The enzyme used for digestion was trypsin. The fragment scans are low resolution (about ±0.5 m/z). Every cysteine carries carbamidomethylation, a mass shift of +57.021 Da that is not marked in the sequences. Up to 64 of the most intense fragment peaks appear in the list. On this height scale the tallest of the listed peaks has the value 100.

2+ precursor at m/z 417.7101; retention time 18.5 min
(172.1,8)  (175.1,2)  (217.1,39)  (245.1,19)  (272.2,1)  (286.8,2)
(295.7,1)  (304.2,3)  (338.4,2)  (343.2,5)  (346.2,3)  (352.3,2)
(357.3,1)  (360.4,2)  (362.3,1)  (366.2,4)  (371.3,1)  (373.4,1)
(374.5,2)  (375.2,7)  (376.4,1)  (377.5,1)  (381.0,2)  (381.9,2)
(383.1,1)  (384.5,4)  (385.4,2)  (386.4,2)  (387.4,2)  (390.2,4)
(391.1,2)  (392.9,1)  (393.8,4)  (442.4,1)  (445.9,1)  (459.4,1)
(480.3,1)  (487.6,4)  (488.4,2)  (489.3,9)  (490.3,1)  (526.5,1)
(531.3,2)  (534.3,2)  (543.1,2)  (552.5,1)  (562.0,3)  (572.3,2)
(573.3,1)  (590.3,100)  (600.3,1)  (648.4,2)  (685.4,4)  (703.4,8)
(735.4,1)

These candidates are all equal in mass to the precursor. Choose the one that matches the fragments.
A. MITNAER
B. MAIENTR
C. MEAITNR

Chosen: A (MITNAER).

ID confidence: 99%
Annotation: y5 590.3, a2 217.1, b2 245.1, y4 489.3, y6 703.4, y3 375.2, y6-H2O 685.4, b3 346.2, y2 304.2, y1 175.1, y6^2 352.3, y4 isotope 490.3, y3 isotope 376.4